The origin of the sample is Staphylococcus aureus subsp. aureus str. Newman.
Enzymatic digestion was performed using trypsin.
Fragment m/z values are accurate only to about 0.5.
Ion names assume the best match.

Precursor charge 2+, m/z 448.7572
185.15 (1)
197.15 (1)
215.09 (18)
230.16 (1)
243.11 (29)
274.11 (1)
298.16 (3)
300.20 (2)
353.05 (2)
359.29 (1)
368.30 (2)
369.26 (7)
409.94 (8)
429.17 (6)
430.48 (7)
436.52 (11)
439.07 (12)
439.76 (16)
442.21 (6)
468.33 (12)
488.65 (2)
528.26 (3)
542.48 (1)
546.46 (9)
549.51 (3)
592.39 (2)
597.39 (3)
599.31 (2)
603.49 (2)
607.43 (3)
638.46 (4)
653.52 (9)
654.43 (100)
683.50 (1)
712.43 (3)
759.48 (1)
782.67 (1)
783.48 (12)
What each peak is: y1 185.15, a2 215.09, b2 243.11, y2 298.16, y3 369.26, b4 429.17, prec-H2O 2+ 439.76, y4 468.33, b5 528.26, y5 597.39, b6 599.31, y6 654.43, b7 712.43, y7 783.48
Sequence: IEGEVALR[Label:13C(6)15N(4)]
Confidence in the match: firm
Not ruled out: none
Precursor mass error: -0.4 ppm; Backbone bonds with an ion: 7 of 7; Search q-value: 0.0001